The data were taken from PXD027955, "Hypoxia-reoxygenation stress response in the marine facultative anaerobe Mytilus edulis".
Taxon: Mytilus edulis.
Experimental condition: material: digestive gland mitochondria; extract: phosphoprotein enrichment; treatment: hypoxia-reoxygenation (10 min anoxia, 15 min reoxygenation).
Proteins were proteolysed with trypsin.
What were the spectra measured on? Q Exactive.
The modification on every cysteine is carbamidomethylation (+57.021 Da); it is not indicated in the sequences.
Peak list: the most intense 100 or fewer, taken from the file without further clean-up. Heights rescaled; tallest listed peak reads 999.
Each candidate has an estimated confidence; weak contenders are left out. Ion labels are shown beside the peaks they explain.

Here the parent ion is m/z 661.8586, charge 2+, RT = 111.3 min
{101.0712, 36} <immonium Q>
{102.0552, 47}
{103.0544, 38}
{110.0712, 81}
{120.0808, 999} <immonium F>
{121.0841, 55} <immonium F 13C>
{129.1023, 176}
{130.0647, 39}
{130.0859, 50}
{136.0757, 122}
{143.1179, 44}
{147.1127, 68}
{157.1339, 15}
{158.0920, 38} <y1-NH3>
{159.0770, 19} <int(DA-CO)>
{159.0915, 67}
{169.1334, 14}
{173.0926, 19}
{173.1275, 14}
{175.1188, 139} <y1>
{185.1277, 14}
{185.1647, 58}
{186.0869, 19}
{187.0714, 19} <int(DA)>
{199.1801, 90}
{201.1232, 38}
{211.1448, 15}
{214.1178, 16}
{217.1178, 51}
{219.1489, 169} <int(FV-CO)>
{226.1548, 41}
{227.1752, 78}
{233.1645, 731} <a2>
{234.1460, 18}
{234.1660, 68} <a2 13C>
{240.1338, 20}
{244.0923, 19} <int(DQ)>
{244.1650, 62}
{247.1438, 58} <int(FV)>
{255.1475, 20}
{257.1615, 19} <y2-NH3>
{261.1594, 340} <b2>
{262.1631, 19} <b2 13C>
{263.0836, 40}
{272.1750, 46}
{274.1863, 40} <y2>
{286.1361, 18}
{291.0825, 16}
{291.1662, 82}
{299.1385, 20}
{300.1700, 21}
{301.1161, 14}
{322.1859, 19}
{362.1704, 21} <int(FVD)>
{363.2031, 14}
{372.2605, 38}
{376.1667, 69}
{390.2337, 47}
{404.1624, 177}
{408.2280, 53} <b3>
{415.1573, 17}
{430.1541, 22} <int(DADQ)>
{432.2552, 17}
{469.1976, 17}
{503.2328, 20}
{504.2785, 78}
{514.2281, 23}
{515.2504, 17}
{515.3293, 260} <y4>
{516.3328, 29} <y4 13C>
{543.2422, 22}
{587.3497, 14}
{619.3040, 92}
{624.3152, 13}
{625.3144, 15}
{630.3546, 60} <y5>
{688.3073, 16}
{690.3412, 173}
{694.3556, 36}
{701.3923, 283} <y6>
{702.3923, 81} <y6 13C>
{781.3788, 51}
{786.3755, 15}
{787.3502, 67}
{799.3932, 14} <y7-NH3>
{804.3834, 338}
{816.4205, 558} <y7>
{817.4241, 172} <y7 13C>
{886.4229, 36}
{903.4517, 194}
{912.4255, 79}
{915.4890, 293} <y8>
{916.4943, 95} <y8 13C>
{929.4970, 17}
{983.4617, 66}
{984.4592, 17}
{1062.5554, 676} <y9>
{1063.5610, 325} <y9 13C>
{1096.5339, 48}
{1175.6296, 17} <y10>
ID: FIFVDADQIVR (prob. 0.99)
Modified residues: none | Molecular formula: C62H95N15O17 | Theoretical neutral mass: 1321.7030 Da | Bonds covered: 9 of 10 | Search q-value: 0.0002 | Observed mass: 1321.703 Da | Order taken from the database: Q8-I9